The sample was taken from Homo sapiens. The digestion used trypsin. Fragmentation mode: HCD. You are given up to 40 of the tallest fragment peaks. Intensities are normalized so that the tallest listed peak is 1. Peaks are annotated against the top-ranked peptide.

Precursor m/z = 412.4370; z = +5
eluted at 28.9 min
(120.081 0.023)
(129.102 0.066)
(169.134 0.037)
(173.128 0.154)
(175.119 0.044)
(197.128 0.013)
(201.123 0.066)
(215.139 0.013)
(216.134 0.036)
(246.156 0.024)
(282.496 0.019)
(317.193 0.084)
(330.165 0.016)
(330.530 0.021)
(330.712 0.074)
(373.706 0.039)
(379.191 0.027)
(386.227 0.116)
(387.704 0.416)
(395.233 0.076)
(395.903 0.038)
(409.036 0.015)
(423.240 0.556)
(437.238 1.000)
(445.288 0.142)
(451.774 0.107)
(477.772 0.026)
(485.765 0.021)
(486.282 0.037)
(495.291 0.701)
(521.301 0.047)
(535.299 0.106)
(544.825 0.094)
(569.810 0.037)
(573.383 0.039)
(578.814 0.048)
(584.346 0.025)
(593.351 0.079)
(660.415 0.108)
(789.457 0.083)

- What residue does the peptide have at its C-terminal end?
  R, that is, arginine.

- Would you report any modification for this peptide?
  Nope.

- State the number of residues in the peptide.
  Number of residues: 18.

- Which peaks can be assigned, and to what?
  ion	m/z
y1	175.12
y2	246.16
y3	317.19
y4	445.29
y5	573.38
y6	660.42
y6(2+)	330.71
y7	789.46
y7(2+)	395.23
y8(2+)	451.77
y9(2+)	495.29
y9(3+)	330.53
y10(2+)	544.83
y11(2+)	593.35
y11(3+)	395.90
b6(2+)	387.70
b7(2+)	437.24
b8(2+)	485.77
b9(2+)	535.30
b10(2+)	578.81
y7-H2O(2+)	386.23
y9-H2O(2+)	486.28
y11-H2O(2+)	584.35
b6-NH3(2+)	379.19
b10-H2O(2+)	569.81
precursor-NH3(5+)	409.04
internal VP-CO	169.13
internal SL-CO	173.13
internal VP	197.13
internal SL	201.12
internal SK	216.13
internal SLE	330.17
imm(F)	120.08

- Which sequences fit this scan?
  RAERFNVPVSLESKKAAR (prob. 0.99)

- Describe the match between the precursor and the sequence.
  m/z (calc) = 412.4372; error = -0.4 ppm.